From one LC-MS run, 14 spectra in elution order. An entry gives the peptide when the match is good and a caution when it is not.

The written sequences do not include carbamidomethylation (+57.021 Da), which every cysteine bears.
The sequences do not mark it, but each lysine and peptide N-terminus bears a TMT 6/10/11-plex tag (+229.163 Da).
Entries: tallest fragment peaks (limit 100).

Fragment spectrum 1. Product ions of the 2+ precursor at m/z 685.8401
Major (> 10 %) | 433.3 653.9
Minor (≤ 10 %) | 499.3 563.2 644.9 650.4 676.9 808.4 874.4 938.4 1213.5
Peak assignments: 433.3 y2; 563.2 b3; 676.9 precursor-H2O^2; 808.4 y5; 938.4 b6
Possible sequences:
- AM(ox)DEMN(deam)GK - 55%
Observed mass: 1369.666 Da

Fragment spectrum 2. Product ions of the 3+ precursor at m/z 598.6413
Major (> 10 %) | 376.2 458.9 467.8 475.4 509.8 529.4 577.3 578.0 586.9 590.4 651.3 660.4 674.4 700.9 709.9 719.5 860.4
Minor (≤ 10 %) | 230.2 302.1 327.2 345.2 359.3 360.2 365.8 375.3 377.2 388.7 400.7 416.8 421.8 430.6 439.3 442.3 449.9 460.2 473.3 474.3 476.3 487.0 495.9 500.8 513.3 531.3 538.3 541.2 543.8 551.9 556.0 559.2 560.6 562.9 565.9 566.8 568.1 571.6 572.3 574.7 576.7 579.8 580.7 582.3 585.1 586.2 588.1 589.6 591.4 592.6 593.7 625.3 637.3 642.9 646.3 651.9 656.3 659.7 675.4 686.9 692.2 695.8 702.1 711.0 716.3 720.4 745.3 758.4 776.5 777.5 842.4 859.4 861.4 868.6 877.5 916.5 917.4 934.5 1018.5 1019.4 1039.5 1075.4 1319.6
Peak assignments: 345.2 b1; 376.2 y1; 377.2 y1 iso1; 388.7 y5^2; 439.3 y6^2; 458.9 y7-H2O^2; 467.8 y7^2; 473.3 b2; 475.4 y2; 476.3 y2 iso1; 500.8 b7-H2O^2; 509.8 b7^2; 529.4 b8-H2O^2; 538.3 b8^2; 560.6 y8^2; 590.4 y3; 591.4 y3 iso1; 592.6 precursor-H2O^3; 651.3 b10-H2O^2; 656.3 b4-H2O; 660.4 b10^2; 674.4 b4; 675.4 b4 iso1; 700.9 b11-H2O^2; 709.9 b11^2; 719.5 y4; 720.4 y4 iso1; 776.5 y5; 777.5 y5 iso1; 842.4 b5-H2O; 860.4 b5; 861.4 b5 iso1; 877.5 y6; 916.5 y7-H2O; 917.4 b6; 934.5 y7; 1018.5 b7; 1019.4 b7 iso1; 1075.4 b8; 1319.6 b10
Possible sequences:
- N(deam)QNSWGTGEDVK - 90%
Precursor error: +1.3 ppm
Matched intensity: 69%
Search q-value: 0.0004
Observed mass: 1792.902 Da

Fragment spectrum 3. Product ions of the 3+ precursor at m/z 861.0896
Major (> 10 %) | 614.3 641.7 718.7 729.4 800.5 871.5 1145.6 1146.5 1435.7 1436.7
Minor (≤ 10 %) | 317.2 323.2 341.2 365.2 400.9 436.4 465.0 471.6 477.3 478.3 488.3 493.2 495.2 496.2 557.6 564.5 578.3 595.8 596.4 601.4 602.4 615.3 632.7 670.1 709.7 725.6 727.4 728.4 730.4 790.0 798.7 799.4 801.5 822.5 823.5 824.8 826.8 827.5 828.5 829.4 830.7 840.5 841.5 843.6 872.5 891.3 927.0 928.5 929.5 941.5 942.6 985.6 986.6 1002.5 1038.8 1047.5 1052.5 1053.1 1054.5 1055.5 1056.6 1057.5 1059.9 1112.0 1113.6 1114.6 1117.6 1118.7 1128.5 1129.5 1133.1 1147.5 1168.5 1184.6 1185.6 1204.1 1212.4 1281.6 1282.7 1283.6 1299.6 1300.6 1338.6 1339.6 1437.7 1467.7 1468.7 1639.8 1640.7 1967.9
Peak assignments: 317.2 y3; 477.3 y4; 478.3 y4 iso1; 488.3 b2; 601.4 b3; 602.4 b3 iso1; 614.3 y5; 615.3 y5 iso1; 641.7 y12^2 or b11-H2O^2; 670.1 y13^2; 709.7 y14-H2O^2; 718.7 y14^2; 727.4 y6; 728.4 y6 iso1; 729.4 b4; 730.4 b4 iso1; 800.5 b5; 801.5 b5 iso1; 840.5 y7; 841.5 y7 iso1; 871.5 b6; 872.5 b6 iso1; 928.5 b7; 929.5 b7 iso1; 941.5 y8; 942.6 y8 iso1; 985.6 b8; 986.6 b8 iso1; 1113.6 y10; 1114.6 y10 iso1; 1117.6 a9; 1128.5 b9-NH3; 1129.5 b9-NH3 iso1; 1145.6 b9; 1146.5 b9 iso1; 1184.6 y11; 1185.6 y11 iso1; 1282.7 b11-NH3; 1283.6 b11-NH3 iso1; 1299.6 b11; 1300.6 b11 iso1; 1338.6 y13; 1435.7 y14; 1467.7 b13; 1468.7 b13 iso1; 1639.8 b15
Possible sequences:
- EELQAAGGCPGPAGDTLLHCAAR picked at isotope +1 - 65%
- EELQ(deam)AAGGCPGPAGDTLLHCAAR - 35%
A deamidated peptide is hard to tell from a heavier isotope of the unmodified one.
Observed mass: 2580.247 Da (M+1 peak)

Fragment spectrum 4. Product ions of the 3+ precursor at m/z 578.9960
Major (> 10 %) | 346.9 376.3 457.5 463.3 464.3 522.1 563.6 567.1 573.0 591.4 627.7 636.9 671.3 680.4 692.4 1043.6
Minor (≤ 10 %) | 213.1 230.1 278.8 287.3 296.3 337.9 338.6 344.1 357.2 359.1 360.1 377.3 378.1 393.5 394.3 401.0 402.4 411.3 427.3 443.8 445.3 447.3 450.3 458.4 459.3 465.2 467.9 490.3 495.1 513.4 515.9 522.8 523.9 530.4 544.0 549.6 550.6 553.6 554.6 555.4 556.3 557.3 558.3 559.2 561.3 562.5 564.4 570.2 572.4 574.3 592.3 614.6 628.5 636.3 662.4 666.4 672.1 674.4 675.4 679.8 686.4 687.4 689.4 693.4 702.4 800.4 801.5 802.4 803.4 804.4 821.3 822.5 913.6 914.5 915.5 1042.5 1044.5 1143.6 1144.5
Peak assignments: 296.3 y3^2; 346.9 y4^2; 376.3 y1; 377.3 y1 iso1; 411.3 y5^2; 457.5 b6^2; 463.3 y2; 464.3 y2 iso1; 522.1 b7^2; 557.3 b3; 572.4 b8^2; 574.3 y3-NH3; 591.4 y3; 674.4 y4-H2O; 675.4 y4-NH3; 679.8 b10^2; 686.4 b4; 687.4 b4 iso1; 692.4 y4; 693.4 y4 iso1; 800.4 b5; 803.4 y5-H2O; 913.6 b6; 1042.5 b7; 1143.6 b8
Possible sequences:
- DIVENLETQSK picked at isotope +1 - 99%
Matched intensity: 39%
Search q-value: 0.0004
Observed mass: 1733.966 Da (M+1 peak)

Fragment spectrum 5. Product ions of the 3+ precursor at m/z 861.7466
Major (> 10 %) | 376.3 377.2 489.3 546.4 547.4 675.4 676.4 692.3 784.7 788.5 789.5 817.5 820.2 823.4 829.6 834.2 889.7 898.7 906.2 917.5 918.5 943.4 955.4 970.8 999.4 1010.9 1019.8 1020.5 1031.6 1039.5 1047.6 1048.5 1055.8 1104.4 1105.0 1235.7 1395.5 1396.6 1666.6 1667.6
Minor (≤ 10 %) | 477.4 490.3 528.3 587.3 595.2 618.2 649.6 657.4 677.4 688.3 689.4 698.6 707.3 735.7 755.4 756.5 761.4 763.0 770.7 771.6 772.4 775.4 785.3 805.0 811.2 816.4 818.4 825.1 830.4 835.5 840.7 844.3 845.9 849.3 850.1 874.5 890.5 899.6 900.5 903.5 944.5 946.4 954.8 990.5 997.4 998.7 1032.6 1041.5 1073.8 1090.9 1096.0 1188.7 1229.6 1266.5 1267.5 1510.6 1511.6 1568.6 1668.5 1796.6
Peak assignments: 376.3 y1; 377.2 y1 iso1; 489.3 y2; 490.3 y2 iso1; 528.3 y3-H2O; 546.4 y3; 547.4 y3 iso1; 587.3 b3; 657.4 y4-H2O; 675.4 y4; 676.4 y4 iso1; 688.3 b4; 698.6 b10^2; 763.0 y12-H2O^2; 775.4 b12-H2O^2; 785.3 b13-H3PO4^2; 788.5 y5; 817.5 b5; 818.4 b5 iso1; 834.2 b13^2; 849.3 b14-H3PO4^2; 874.5 b6; 898.7 b14^2; 906.2 b15-H3PO4^2; 917.5 y6; 918.5 y6 iso1; 943.4 b7-H3PO4; 944.5 b7-H3PO4 iso1; 954.8 b15^2; 970.8 b16-H3PO4^2; 999.4 y16^2 or b17-H3PO4^2; 1010.9 b16-H2O^2 or b16-NH3^2; 1019.8 b16^2; 1041.5 b7; 1104.4 b18^2; 1188.7 y9; 1266.5 b9; 1267.5 b9 iso1; 1395.5 b10; 1396.6 b10 iso1; 1510.6 b11; 1568.6 b13-H3PO4; 1666.6 b13
Possible sequences:
- NENTEGS(ph)PQEDGVELEGLK - 98%
Precursor error: +1.0 ppm
Matched intensity: 52%
Observed mass: 2582.218 Da

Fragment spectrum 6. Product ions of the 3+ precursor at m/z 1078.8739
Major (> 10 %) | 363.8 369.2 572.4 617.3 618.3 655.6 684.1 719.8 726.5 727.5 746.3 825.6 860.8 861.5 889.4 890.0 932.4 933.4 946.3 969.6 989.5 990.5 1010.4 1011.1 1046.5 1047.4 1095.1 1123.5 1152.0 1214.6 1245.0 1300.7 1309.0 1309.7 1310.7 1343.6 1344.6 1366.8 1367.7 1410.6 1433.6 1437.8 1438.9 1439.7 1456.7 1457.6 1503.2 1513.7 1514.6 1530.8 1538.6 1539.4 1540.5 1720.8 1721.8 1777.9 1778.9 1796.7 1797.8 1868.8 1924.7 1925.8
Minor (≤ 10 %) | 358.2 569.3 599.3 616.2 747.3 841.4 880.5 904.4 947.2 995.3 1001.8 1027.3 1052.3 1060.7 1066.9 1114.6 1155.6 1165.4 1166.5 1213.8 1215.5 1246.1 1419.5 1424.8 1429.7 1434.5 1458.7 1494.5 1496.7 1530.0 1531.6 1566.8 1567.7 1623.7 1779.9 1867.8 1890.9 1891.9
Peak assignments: 358.2 b1; 363.8 y4^2; 369.2 y3; 572.4 b9^2; 599.3 b4-H2O; 617.3 b4; 618.3 b4 iso1; 655.6 y9^2; 684.1 y10^2; 726.5 y4; 727.5 y4 iso1; 746.3 b5; 747.3 b5 iso1; 825.6 b15-H2O^2; 841.4 y5; 860.8 y14^2; 880.5 y15-H2O^2; 889.4 y15^2; 904.4 a6; 932.4 b6; 933.4 b6 iso1; 946.3 y16^2; 969.6 y6; 989.5 b7; 990.5 b7 iso1; 1010.4 y17^2; 1046.5 b8; 1047.4 b8 iso1; 1123.5 y20^2; 1152.0 y21^2; 1155.6 y7; 1214.6 b10; 1215.5 b10 iso1; 1245.0 y22^2; 1309.0 y23^2; 1309.7 y9; 1310.7 y9 iso1; 1343.6 b11; 1344.6 b11 iso1; 1366.8 y10 or y24^2; 1410.6 y25^2; 1429.7 y26-H2O^2; 1433.6 b24^2; 1437.8 y11; 1438.9 y26^2; 1456.7 b12; 1457.6 b12 iso1; 1496.7 b13-NH3; 1513.7 b13; 1514.6 b13 iso1; 1566.8 y12; 1567.7 y12 iso1; 1623.7 y13; 1720.8 y14; 1721.8 y14 iso1; 1777.9 y15; 1796.7 b16; 1867.8 b17; 1890.9 y16; 1891.9 y16 iso1; 1924.7 b18; 1925.8 b18 iso1
Possible sequences:
- QGSDEWGGPAELGPGEAGPGWQDKPPR picked at isotope +1 - 90%
- QGSDEWGGPAELGPGEAGPGWQ(deam)DKPPR - 5%
A deamidated peptide is hard to tell from a heavier isotope of the unmodified one.
Matched intensity: 72%
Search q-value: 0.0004
Observed mass: 3233.600 Da (M+1 peak)

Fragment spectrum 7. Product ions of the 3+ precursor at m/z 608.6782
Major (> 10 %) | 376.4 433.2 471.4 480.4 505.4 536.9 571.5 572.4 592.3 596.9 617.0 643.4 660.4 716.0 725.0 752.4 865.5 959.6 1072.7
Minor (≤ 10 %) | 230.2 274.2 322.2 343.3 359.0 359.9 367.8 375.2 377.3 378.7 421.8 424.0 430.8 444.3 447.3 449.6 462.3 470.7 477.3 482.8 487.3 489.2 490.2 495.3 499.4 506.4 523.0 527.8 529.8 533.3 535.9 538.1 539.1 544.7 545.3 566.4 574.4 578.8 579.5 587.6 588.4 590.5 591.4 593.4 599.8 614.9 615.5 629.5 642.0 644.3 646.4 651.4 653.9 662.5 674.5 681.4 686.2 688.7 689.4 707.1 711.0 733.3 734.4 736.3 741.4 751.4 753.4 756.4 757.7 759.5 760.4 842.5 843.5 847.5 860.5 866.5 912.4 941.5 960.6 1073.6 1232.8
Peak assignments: 343.3 b1; 376.4 y1; 377.3 y1 iso1; 421.8 b6-H2O^2; 430.8 b6^2; 433.2 y5^2; 444.3 b2; 471.4 b7-H2O^2; 480.4 b7^2; 482.8 y6^2; 487.3 y2-H2O; 505.4 y2; 506.4 y2 iso1; 533.3 y7^2; 536.9 b8^2; 574.4 y3-H2O; 592.3 y3; 593.4 y3 iso1; 617.0 b9^2; 646.4 b4; 660.4 b10^2; 716.0 b11-H2O^2; 725.0 b11^2; 734.4 y4-H2O; 752.4 y4; 753.4 y4 iso1; 759.5 b5; 760.4 b5 iso1; 842.5 b6-H2O; 847.5 y5-H2O; 860.5 b6; 865.5 y5; 866.5 y5 iso1; 959.6 b7; 960.6 b7 iso1; 1072.7 b8; 1073.6 b8 iso1; 1232.8 b9
Possible sequences:
- ITN(deam)SLTVLCSEK - 95%
Precursor error: +0.6 ppm
Matched intensity: 70%
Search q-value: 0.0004
Observed mass: 1823.013 Da

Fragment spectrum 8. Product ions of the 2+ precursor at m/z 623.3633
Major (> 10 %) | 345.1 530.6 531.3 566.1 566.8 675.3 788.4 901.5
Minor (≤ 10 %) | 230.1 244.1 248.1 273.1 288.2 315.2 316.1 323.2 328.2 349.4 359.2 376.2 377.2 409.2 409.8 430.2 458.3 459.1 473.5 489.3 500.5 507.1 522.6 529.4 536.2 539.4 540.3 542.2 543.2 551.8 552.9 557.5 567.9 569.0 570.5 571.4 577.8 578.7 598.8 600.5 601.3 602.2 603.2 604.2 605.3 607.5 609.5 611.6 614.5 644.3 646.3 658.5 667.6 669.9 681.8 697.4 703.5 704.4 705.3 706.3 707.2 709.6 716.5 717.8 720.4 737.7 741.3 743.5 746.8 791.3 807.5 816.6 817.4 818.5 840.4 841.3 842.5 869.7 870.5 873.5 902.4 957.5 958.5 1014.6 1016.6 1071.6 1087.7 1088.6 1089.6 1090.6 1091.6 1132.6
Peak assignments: 345.1 y3 or b1; 430.2 a2; 458.3 b2 or y4; 571.4 b3; 614.5 precursor-H2O^2; 675.3 y6; 788.4 y7 or b5; 901.5 y8 or b6; 1014.6 b7; 1071.6 b8
Possible sequences:
- DLIGCIIGR - 99%
Precursor error: +0.5 ppm
Matched intensity: 23%
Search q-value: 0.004
Observed mass: 1244.712 Da

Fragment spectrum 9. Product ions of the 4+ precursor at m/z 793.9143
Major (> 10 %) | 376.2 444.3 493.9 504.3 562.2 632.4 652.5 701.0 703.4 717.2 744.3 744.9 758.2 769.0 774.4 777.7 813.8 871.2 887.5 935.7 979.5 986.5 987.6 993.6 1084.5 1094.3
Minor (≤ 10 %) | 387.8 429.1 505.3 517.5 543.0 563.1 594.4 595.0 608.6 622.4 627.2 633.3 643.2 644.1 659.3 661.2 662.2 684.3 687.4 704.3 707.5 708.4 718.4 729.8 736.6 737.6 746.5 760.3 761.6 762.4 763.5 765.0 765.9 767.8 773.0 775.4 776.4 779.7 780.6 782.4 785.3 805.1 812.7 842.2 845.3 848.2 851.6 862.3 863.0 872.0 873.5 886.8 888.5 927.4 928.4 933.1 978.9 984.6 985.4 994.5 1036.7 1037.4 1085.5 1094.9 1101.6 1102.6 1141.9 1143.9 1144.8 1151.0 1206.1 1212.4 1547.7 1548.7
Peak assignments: 376.2 y1; 444.3 b7^2; 493.9 y6^2 or b8^2; 504.3 y2; 505.3 y2 iso1; 594.4 y8^2; 632.4 y3; 633.3 y3 iso1; 652.5 b11^2; 701.0 y10^2; 703.4 b5; 704.3 b5 iso1; 765.0 y12^2; 774.4 b6 or b13^2; 813.8 y13^2 or b14-H2O^2; 871.2 y14^2; 873.5 y5; 887.5 b7; 888.5 b7 iso1; 935.7 y15^2; 986.5 b8 or y6; 993.6 b18^2; 1036.7 y17^2; 1084.5 b9-NH3; 1085.5 b9-NH3 iso1; 1094.3 y18^2 or b20^2; 1101.6 b9; 1547.7 b13; 1548.7 b13 iso1
Possible sequences:
- SN(deam)GTIALVDDSEDPGANVSNIQLQQK - 90%
Precursor error: -0.6 ppm
Matched intensity: 49%
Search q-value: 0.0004
Observed mass: 3171.628 Da

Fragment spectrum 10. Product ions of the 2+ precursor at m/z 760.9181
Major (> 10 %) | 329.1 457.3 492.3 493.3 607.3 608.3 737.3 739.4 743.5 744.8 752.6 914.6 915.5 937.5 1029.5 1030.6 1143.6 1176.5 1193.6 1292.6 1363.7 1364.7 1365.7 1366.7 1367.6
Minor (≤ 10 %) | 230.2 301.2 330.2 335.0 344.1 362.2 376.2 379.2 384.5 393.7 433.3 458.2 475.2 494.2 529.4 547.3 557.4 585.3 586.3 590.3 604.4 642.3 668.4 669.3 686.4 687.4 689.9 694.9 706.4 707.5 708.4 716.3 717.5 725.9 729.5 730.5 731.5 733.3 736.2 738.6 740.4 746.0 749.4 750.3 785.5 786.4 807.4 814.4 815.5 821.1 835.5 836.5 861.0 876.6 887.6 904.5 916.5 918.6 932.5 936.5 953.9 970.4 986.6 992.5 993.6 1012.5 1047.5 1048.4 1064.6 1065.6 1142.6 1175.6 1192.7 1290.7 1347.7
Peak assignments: 301.2 a1; 329.1 b1; 362.2 y3-NH3; 379.2 y3; 457.3 b2; 492.3 y4; 557.4 a3; 585.3 b3; 590.3 y5-NH3; 607.3 y5; 668.4 b4-H2O; 686.4 b4; 785.5 b5; 835.5 y7; 914.6 b6; 936.5 y8; 1012.5 b7-NH3; 1029.5 b7; 1047.5 y9-NH3; 1064.6 y9; 1142.6 b8; 1175.6 y10-NH3; 1192.7 y10
Possible sequences:
- VQQTVQ(deam)DLFGR - 98%
Precursor error: +1.2 ppm
Matched intensity: 29%
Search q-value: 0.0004
Observed mass: 1519.822 Da

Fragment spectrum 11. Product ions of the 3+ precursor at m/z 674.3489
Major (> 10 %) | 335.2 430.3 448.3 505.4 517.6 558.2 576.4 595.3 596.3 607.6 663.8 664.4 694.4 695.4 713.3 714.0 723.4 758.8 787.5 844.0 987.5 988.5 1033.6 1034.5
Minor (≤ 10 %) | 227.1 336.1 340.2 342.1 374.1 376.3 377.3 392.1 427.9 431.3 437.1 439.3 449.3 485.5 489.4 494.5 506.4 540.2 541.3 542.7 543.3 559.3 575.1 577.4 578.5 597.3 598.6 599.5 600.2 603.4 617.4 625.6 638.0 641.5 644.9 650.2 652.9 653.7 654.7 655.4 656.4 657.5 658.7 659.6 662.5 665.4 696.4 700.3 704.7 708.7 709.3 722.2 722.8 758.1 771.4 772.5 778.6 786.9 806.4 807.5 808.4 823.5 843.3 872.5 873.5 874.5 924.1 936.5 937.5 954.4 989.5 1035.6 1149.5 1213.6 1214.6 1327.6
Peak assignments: 335.2 y2; 430.3 b2; 448.3 y3; 449.3 y3 iso1; 517.6 y8^2; 595.3 y4; 596.3 y4 iso1; 607.6 b9^2; 656.4 b4; 657.5 b4 iso1; 663.8 b10^2; 694.4 y5; 713.3 b11^2; 771.4 b5; 807.5 y6; 872.5 b6; 936.5 y7; 987.5 b7; 1033.6 y8; 1213.6 b9
Possible sequences:
- TVPEDTDPELVFLCR picked at isotope +1 - 99%
Matched intensity: 42%
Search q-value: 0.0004
Observed mass: 2020.025 Da (M+1 peak)

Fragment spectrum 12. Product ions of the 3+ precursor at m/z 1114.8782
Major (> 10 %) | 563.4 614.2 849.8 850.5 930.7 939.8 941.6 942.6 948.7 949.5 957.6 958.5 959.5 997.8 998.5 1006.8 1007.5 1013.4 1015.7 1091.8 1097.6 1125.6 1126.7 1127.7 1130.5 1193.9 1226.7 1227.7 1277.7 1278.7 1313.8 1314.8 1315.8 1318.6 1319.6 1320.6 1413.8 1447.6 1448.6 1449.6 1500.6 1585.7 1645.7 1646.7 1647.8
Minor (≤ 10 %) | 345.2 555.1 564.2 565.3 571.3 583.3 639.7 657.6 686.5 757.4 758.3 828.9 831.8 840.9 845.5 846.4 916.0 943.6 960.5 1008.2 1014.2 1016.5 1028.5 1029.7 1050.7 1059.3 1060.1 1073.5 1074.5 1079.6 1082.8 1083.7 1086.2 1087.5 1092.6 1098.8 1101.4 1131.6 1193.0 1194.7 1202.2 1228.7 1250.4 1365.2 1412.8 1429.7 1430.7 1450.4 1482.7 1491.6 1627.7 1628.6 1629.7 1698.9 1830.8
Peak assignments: 345.2 b1 or y3; 563.4 y11^2; 571.3 y5; 614.2 y12^2; 657.6 y13^2; 686.5 y6; 845.5 b6; 849.8 y17^2; 941.6 y9; 948.7 y19^2; 958.5 b7; 959.5 b7 iso1; 1006.8 b18-H2O^2; 1013.4 y20^2; 1015.7 b18^2; 1028.5 y10; 1059.3 b19^2; 1073.5 b8; 1125.6 y11; 1130.5 b9; 1131.6 b9 iso1; 1226.7 y12; 1227.7 y12 iso1; 1313.8 y13; 1314.8 y13 iso1; 1318.6 b11; 1319.6 b11 iso1; 1412.8 y14; 1430.7 b12-NH3; 1447.6 b12; 1448.6 b12 iso1; 1627.7 b14-H2O; 1645.7 b14
Possible sequences:
- DPSSNDIN(deam)GGMEPTPSTVSTPSPSADLLGLR - 65%
- DPSSN(deam)DINGGMEPTPSTVSTPSPSADLLGLR - 20%
Too few site-determining ions to place the modification firmly.
Observed mass: 3341.613 Da

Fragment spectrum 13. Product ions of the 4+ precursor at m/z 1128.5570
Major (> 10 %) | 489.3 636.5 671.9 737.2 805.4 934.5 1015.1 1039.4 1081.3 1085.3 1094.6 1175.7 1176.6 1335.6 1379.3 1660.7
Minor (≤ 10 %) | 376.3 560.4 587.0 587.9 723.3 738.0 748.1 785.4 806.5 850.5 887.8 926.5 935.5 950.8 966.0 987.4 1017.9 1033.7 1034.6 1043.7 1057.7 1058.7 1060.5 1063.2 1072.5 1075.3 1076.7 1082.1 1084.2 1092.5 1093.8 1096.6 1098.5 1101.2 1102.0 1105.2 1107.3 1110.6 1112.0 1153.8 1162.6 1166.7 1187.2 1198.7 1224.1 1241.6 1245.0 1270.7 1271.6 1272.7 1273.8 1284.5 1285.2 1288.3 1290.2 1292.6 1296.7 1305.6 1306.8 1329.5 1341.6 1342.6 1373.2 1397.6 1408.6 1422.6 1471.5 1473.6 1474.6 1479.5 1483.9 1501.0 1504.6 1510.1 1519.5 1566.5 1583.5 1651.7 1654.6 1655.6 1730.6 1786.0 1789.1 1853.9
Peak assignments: 376.3 y1; 489.3 y2; 560.4 y3; 587.0 b8^2; 636.5 b9^2; 671.9 b10^2; 737.2 b11^2; 805.4 y6; 806.5 y6 iso1; 934.5 y7; 935.5 y7 iso1; 1015.1 b16^2; 1033.7 y8; 1081.3 y20^2; 1093.8 b18^2; 1162.6 y21^2; 1175.7 b19^2; 1224.1 b20^2; 1241.6 y23^2; 1271.6 b9; 1272.7 y11-H2O; 1473.6 b11; 1474.6 b25^2; 1660.7 b29^2 or y31-H2O^2; 1789.1 b32^2
Possible sequences:
- SNHQEFEAVAMPESLESAYPEGSQVGSEVGTVEGSTALK picked at isotope +1 - 98%
Matched intensity: 46%
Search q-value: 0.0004
Observed mass: 4510.199 Da (M+1 peak)

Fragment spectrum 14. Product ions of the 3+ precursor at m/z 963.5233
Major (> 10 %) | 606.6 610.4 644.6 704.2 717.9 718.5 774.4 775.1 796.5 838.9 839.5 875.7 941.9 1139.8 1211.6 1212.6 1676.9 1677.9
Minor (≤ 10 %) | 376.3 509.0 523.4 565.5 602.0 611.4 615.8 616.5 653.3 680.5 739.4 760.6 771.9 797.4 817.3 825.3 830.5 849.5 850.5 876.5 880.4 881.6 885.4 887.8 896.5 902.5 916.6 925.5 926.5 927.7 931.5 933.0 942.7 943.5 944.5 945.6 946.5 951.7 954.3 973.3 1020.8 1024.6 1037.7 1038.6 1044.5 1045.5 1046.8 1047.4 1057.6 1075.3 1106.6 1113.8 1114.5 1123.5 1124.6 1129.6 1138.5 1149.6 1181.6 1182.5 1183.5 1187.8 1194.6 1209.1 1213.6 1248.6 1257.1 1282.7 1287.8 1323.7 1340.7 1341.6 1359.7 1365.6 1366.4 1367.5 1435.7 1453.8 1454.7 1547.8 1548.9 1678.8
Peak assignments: 376.3 y1; 523.4 y2; 606.6 y9^2; 610.4 y3; 611.4 y3 iso1; 616.5 a2; 644.6 b8^2 or b2; 717.9 b9^2; 739.4 y4; 774.4 b10^2; 796.5 y5; 797.4 y5 iso1; 838.9 b11^2; 902.5 b4; 925.5 y6-H2O; 926.5 y6-NH3; 927.7 y6-NH3 iso1; 943.5 y6; 944.5 y6 iso1; 1046.8 b15^2; 1057.6 y7; 1114.5 y8; 1129.6 b6; 1139.8 b17^2; 1194.6 y9-NH3; 1211.6 y9; 1212.6 y9 iso1; 1287.8 b8; 1340.7 y10; 1453.8 y11; 1547.8 b10; 1548.9 b10 iso1; 1676.9 b11; 1677.9 b11 iso1
Possible sequences:
- GKEENLTGFLEPGNFGESFK picked at isotope +1 - 98%
Matched intensity: 47%
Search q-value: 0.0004
Observed mass: 2887.548 Da (M+1 peak)

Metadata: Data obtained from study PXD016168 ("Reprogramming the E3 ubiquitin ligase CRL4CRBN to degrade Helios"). The sample was obtained from Homo sapiens. Conditions of this sample: run type: fraction series; strain: Jurkat; material: cells; health: T-cell acute lymphoblastic leukemia cell line; time: 4 hours; tmt channels: vehicle (DMSO) x3, ALV1 1 µM, ALV2 1 µM; fraction: 3. Peptides were produced with trypsin as the protease. The measurements used Orbitrap Fusion Lumos as the mass spectrometer and CID for fragmentation. Fragments were measured at unit resolution, so match them within 0.5 m/z.